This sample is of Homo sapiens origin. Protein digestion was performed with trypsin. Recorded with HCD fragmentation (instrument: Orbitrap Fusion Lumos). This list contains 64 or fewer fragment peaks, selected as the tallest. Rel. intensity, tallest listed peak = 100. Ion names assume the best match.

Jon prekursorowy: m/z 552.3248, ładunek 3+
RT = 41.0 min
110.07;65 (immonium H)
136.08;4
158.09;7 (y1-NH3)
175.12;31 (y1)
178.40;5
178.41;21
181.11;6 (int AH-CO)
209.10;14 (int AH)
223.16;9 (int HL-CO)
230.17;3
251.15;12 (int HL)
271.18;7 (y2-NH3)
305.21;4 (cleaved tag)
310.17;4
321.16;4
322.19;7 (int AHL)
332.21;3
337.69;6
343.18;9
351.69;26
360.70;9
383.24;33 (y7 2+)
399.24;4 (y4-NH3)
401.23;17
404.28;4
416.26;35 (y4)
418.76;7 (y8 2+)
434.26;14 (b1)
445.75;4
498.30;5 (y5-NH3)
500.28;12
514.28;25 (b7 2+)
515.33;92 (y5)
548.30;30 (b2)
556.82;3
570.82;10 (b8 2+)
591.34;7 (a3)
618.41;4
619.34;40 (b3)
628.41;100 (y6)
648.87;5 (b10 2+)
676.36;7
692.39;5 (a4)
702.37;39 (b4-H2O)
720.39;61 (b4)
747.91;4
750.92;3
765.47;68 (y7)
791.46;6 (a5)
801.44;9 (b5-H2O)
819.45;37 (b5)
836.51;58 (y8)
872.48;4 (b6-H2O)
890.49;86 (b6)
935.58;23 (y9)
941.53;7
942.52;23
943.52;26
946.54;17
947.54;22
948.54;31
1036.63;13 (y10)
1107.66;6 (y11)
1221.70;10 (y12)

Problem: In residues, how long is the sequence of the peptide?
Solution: It has 13 residues.

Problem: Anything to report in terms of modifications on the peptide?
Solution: Yes. Modification(s): a TMTpro tag on the N-terminus.

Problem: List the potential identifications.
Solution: [TMTpro]-ENATVAHLVGALR, firm, 99%

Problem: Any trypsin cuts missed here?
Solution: Missed sites: 0.